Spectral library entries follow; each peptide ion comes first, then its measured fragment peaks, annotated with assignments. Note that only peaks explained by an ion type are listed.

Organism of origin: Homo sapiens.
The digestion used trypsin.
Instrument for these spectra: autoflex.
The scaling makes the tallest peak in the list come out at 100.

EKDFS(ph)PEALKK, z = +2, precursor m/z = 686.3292
275.205	2	y2
370.279	2	y3-H2O
373.170	4	b3
388.291	4	y3
459.325	7	y4
500.244	2	y8²⁺
557.754	4	y9²⁺
572.824	5	y10-H3PO4²⁺
588.368	3	y5
589.260	7	b5-H3PO4
637.342	100	prec-H3PO4²⁺
677.325	56	prec-H2O²⁺
754.444	11	y7-H3PO4
852.424	7	y7
966.363	3	b8-H2O
981.460	4	y8-H2O
984.364	3	b8
999.486	15	y8
1016.534	7	y9-H3PO4
1097.450	5	b9
1098.452	7	b9 isotope
1114.521	2	y9
1127.571	3	b10-H3PO4
ID confidence: 99%

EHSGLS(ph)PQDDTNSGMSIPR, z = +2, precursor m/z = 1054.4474
267.108	11	b2
272.170	19	y2
336.125	11	b3-H2O
354.136	6	b3
411.158	6	b4
496.246	8	a5
506.200	4	int. LS(ph)PQ
524.237	14	b5
575.253	21	b11-H3PO4²⁺
593.265	37	b6-H3PO4
690.309	4	b7-H3PO4
709.320	8	y13²⁺
743.820	5	y14-H3PO4²⁺
744.324	5	y14-H3PO4²⁺ isotope
747.376	8	y7
800.358	9	y15-H3PO4²⁺
861.424	7	y8
962.467	6	y9
1005.452	100	prec-H3PO4²⁺
1045.434	49	prec-H2O²⁺
1048.444	5	b10-H3PO4
1077.487	15	y10
1175.495	6	y11-NH3
1192.527	8	y11
1247.451	4	b11
1417.641	15	y13
ID confidence: 99%